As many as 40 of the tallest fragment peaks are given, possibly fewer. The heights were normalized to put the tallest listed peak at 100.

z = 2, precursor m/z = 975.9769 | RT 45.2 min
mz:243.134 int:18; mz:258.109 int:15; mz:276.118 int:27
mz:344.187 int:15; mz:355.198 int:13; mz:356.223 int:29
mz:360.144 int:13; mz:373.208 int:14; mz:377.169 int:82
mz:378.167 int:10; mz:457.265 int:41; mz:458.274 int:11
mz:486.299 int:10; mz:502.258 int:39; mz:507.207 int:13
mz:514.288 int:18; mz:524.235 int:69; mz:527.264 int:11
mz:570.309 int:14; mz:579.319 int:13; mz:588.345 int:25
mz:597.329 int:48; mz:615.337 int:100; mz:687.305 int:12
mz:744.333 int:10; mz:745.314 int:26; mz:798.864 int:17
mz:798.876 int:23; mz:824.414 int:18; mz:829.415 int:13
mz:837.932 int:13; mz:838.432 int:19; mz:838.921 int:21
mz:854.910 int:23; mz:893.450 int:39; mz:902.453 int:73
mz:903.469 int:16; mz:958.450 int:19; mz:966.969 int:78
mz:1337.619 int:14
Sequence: LEITGTPSGHLTGYFTQE
P(correct): 0.99
Formula: C87H131N21O30; Mass error: +1.1 ppm; Matched intensity: 71%; Backbone bonds with an ion: 12 of 17; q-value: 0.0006
Fragment matches: 243.134 is b2, 258.109 is y2-H2O, 276.118 is y2, 356.223 is b3, 360.144 is y3-NH3, 373.208 is internal ITGT, 377.169 is y3, 457.265 is b4, 507.207 is y4-NH3, 514.288 is b5, 524.235 is y4, 597.329 is b6-H2O, 615.337 is b6, 687.305 is y5, 744.333 is y6, 829.415 is b16-H2O^2+, 838.432 is b16^2+, 854.910 is y16^2+, 893.450 is b17-H2O^2+, 902.453 is b17^2+, 958.450 is y8, 966.969 is parent-H2O^2+

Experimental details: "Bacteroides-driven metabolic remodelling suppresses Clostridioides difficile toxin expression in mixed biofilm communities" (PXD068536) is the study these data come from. In terms of species, the sample is from Phocaeicola dorei CL02T00C15. Sample details: strain: CL02T00C15; medium: SAB+ broth. enzyme=trypsin. MS used: timsTOF Pro.